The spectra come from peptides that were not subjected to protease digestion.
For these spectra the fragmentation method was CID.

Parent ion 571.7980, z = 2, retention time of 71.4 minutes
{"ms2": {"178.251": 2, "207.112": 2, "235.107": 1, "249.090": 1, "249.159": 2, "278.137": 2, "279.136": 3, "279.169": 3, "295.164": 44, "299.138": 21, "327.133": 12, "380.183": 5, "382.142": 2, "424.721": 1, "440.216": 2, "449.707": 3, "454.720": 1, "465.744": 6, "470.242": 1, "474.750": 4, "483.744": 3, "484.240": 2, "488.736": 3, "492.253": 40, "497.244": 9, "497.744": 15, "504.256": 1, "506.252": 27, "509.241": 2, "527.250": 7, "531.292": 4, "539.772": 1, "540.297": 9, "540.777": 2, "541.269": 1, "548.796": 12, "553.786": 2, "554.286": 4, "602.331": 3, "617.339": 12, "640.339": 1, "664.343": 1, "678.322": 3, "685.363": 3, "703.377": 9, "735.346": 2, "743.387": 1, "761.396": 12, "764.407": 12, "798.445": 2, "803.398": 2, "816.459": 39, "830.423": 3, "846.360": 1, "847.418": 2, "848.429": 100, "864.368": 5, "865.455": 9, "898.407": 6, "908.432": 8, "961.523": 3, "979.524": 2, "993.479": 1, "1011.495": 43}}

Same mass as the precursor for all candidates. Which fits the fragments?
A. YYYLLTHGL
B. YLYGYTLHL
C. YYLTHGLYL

Option: C; peptide: YYLTHGLYL.

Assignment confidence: secure, 99%
Assigned peaks: 295.16: y2 | 299.14: a2 | 327.13: b2 | 424.72: b7++ | 440.22: b3 | 497.24: b8-H2O++ | 506.25: b8++ | 541.27: b4 | 602.33: y5 | 678.32: b5 | 685.36: y6-H2O | 703.38: y6 | 735.35: b6 | 798.45: y7-H2O | 816.46: y7 | 830.42: b7-H2O | 848.43: b7 | 961.52: y8-H2O | 979.52: y8 | 993.48: b8-H2O | 1011.50: b8
Another precursor seems to contribute: SPRYIFTM[Oxidation]L (2+), giving 279.14: y2 | 380.18: y3 | 504.26: b4 | 527.25: y4 | 617.34: b5 | 640.34: y5 | 764.41: b6 | 803.40: y6 | 865.46: b7